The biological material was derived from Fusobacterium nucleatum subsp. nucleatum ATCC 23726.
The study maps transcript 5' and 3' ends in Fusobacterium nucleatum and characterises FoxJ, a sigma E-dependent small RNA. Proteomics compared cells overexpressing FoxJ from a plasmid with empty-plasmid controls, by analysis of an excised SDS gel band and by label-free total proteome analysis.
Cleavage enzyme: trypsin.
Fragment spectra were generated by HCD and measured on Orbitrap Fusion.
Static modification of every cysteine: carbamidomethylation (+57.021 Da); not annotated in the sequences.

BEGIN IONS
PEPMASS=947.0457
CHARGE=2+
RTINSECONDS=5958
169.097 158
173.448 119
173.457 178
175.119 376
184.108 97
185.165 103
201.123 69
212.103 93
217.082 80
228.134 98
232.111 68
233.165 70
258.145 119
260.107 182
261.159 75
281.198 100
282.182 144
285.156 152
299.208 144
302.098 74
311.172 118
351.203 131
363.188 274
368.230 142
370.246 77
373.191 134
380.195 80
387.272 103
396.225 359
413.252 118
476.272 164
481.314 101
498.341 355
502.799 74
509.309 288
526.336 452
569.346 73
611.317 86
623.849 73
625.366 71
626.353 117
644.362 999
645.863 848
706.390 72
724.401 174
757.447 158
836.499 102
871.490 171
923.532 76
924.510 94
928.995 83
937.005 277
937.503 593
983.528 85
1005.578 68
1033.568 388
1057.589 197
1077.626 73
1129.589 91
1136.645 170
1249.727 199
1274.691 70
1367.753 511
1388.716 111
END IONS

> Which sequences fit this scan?
KGINLPNVSVNLPALSEK
Confidence in the match: 99%

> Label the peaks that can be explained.
b2-NH3 169.097 | internal PN-CO 184.108 | internal LS 201.123 | internal PN 212.103 | internal SE 217.082 | internal IN 228.134 | y2-H2O 258.145 | b3-H2O 281.198 | b3-NH3 282.182 | internal GIN 285.156 | b3 299.208 | internal PNV 311.172 | y3 363.188 | b4-NH3 396.225 | b4 413.252 | y4 476.272 | a5 498.341 | b10-H2O^2+ 502.799 | b5-NH3 509.309 | b5 526.336 | internal PNVSVN 611.317 | b12^2+ 625.366 | y6-H2O 626.353 | y6 644.362 | y7 757.447 | b8 836.499 | y8 871.490 | b9 923.532 | b10-NH3 1005.578 | y10 1057.589 | b11 1136.645 | b12 1249.727 | y13 1367.753

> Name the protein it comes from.
Pyruvate kinase (pyk, D5RFQ4), residues 159 to 176.